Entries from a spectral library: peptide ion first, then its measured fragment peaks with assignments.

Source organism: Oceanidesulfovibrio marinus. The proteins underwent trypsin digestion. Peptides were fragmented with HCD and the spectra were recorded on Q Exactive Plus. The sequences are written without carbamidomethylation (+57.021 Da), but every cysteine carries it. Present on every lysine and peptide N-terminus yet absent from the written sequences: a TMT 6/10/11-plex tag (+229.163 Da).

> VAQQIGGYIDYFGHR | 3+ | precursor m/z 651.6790
101.071	241	imm(Q)
110.071	88	imm(H)
120.081	219	imm(F)
136.076	959	imm(Y)
156.076	49	?
175.119	316	y1
187.107	120	?
193.097	69	?
197.128	63	?
228.134	50	IGG internal
230.170	134	tag ion
240.097	97	?
245.095	49	?
248.180	75	?
249.159	87	?
250.673	105	?
264.670	334	?
273.184	240	?
276.166	190	?
278.113	80	GGY internal
301.662	48	?
306.158	57	?
311.135	56	?
312.177	48	y2
328.699	190	?
329.238	155	b1
352.165	104	?
354.217	60	?
359.028	88	?
360.028	98	?
362.730	53	?
363.201	45	?
369.199	205	y3
376.276	75	?
385.239	89	?
400.275	344	b2
413.752	95	?
417.301	121	?
473.327	86	?
515.227	54	?
516.267	209	y4
522.778	120	?
528.334	612	b3
545.360	111	?
628.396	134	a4
656.392	999	b4
676.351	66	?
679.330	406	y5
769.476	186	b5
777.329	45	y6-NH3
794.357	536	y6
800.462	54	?
823.416	59	?
826.497	91	b6
866.485	56	b7-NH3
883.519	336	b7
894.457	75	?
907.442	281	y7
923.467	48	?
1018.585	51	a8
1046.581	113	b8
1070.509	73	y8
1127.528	123	y9
1184.547	509	y10
Chance of being right: 99%

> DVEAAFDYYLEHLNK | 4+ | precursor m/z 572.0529
102.055	45	imm(E)
103.055	28	?
110.071	93	imm(H)
120.081	999	imm(F)
136.076	407	imm(Y)
166.086	65	?
191.118	83	AF-CO internal
217.097	38	?
219.112	32	AF internal
220.310	46	?
230.170	86	tag ion
235.108	50	FD-CO internal
237.123	42	?
249.098	26	EH-H2O internal
249.159	29	YL-CO internal
251.102	81	DY-CO internal
251.150	29	HL internal
263.102	134	FD internal
267.109	51	EH internal
277.155	21	YL internal
279.097	63	DY internal
284.139	54	?
299.138	48	YY-CO internal
322.676	42	?
327.133	42	YY internal
334.139	25	AFD internal
345.196	70	b1
359.712	24	?
370.734	289	y4^2+
376.275	121	y1
380.193	36	LEH internal
416.271	22	a2
426.166	34	FDY internal
426.250	45	b2-H2O
435.254	95	y5^2+
442.160	69	DYY internal
444.264	116	b2
457.296	31	?
490.318	315	y2
491.797	154	y6^2+
545.316	23	a3
573.831	141	?
574.307	92	?
603.402	256	y3
616.349	55	a4
620.361	90	?
621.363	148	?
643.344	21	?
644.344	598	b4
654.861	213	y8^2+
687.387	56	a5
703.370	25	y9-H2O^2+
703.866	28	y9-NH3^2+
712.374	229	y9^2+
715.382	498	b5
740.461	169	y4
785.906	81	y10^2+
786.409	87	y10^2+ 13C
851.494	24	y5-H2O
862.447	29	b6
869.504	94	y5
905.500	28	?
977.476	76	b7
982.586	35	y6
Chance of being right: 99%